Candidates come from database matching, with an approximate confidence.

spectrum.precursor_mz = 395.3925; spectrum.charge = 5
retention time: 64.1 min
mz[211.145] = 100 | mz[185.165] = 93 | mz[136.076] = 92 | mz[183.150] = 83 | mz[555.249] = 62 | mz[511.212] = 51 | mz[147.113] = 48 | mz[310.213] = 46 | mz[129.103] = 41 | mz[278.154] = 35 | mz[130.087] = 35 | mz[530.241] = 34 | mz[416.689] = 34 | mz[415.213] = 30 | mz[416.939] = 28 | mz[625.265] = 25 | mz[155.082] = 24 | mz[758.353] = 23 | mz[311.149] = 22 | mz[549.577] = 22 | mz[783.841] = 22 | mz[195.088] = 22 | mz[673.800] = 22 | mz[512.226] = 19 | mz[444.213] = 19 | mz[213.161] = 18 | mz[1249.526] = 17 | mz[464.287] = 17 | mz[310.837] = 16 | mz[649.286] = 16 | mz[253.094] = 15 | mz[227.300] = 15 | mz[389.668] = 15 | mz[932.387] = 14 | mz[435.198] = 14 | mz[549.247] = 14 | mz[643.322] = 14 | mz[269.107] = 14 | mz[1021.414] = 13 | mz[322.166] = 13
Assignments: 147.113 is y1 +K, 278.154 is y2 +M, 415.213 is y3 +H, 530.241 is y4 +D, 643.322 is y5 +I, 322.166 is y5(2+), 758.353 is y6 +D, 673.800 is y11(2+), 783.841 is y13(2+) +GY, 555.249 is y14(3+) +P, 211.145 is b2 +PL, 310.213 is b3 +V, 464.287 is b5 +PG, 444.213 is b12(3+), 129.103 is y1-H2O, 130.087 is y1-NH3, 512.226 is y4-H2O, 435.198 is y7-NH3(2+), 183.150 is a2, 155.082 is PG internal, 185.165 is LV-CO internal, 195.088 is HG internal, 213.161 is LV internal, 253.094 is DH internal, 269.107 is HM internal, 649.286 is PGYHGH internal, 136.076 is imm Y
Sequence: PLVPGYHGHEQDIDHMK, 0.99
Mods: none
Molecular formula: C87H129N25O26S
Calculated mass: 1971.9261 Da
Matched intensity: 77%
Cleavages seen: 11 of 16
Neutral mass: 1971.926 Da
Peptide ends: one end was not made by the enzyme
Order not shown by the fragments: P1-L2, H7-Q11

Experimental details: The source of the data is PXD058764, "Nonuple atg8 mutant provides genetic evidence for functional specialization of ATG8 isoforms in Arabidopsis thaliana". The specimen is from Arabidopsis thaliana. Sample conditions: strain: Col-0; material: seedlings, 7-day-old; extract: streptavidin pull-down of biotinylated proteins, on-bead trypsin digest. The sample was digested using trypsin. Fragment spectra were generated by HCD and measured on Orbitrap Exploris 480.